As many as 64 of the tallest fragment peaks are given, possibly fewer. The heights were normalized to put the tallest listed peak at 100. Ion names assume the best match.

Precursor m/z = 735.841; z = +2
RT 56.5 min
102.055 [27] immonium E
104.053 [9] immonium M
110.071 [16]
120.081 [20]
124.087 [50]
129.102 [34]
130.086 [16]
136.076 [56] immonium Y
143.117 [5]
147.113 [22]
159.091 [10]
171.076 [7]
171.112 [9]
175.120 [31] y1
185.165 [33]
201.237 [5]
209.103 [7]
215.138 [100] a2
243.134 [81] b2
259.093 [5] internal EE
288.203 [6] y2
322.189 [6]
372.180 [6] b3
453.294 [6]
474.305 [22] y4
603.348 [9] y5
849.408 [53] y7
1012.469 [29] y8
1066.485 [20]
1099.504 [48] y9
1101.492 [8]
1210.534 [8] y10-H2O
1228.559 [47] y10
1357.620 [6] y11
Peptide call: LEESYDMESVLR - firm
Modified residues: none; Elemental formula: C62H99N15O24S; Explained intensity: 66%; Protein's organism: Homo sapiens; Order taken from the database: D6-M7, S9-V10

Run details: The sample originates from Homo sapiens. Sample details: material: left anterior descending coronary artery, proximal segment. Proteins were proteolysed with trypsin. Tandem mass spectra were obtained on Q Exactive HF by means of HCD fragmentation.